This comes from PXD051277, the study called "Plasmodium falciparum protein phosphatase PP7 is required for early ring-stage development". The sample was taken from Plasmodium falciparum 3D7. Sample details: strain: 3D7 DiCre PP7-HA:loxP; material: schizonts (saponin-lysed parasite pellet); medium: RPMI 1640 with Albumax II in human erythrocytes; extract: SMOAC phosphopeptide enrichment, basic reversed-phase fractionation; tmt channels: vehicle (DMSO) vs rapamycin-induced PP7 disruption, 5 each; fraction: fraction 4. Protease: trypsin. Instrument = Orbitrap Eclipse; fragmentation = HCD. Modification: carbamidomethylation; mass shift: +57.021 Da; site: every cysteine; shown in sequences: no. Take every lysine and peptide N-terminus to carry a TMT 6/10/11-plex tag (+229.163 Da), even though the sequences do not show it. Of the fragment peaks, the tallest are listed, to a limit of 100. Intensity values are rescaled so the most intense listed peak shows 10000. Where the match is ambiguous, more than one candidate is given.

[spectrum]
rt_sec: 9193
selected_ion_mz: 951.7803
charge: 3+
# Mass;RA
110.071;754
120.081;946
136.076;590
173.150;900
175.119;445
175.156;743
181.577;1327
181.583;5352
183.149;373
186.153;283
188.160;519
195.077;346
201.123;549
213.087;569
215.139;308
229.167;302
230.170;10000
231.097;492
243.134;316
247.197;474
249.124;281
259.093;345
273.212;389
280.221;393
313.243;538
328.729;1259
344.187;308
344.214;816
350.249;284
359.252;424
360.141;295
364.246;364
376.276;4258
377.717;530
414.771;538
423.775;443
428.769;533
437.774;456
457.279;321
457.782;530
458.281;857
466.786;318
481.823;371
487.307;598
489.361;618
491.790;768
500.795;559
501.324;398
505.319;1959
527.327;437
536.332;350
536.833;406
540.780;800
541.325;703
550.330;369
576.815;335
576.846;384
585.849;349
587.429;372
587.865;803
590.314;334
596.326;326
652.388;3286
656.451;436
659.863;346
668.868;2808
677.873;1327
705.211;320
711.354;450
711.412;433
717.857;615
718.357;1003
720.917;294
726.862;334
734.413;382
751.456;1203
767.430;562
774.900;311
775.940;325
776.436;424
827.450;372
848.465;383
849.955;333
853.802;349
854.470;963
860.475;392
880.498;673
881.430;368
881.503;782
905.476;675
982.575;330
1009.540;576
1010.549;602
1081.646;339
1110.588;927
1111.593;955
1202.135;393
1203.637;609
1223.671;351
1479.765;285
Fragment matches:
y1 +K: 376.276
y2 +E: 505.319
y3 +F: 652.388
y4 +V: 751.456
y5 +E: 880.498
y6 +E: 1009.540
y7 +T: 1110.588
y8 +I: 1223.671
b1 +K: 587.429
b2(2+) +S[Phospho]: 377.717
y1-NH3: 359.252
y2-H2O: 487.307
b2-H3PO4: 656.451
b2-H3PO4(2+): 328.729
b3-H3PO4(2+): 364.246
b4-H3PO4(2+): 428.769
b5-H3PO4(2+): 457.279
b6-H3PO4(2+): 540.780
b7-H3PO4(2+): 590.314
internal TEE: 360.141
Imm-F: 120.081
whole tag: 230.170
y6 13C: 1010.549
y7 13C: 1111.593
Candidates:
1. KS[Phospho]AEGS[Phospho]VAS[Phospho]DITEEVFEK (0.80)
2. KS[Phospho]AEGSVAS[Phospho]DIT[Phospho]EEVFEK (0.15)
Too few site-determining ions to place the modification firmly.
Precursor neutral mass: 2852.319 Da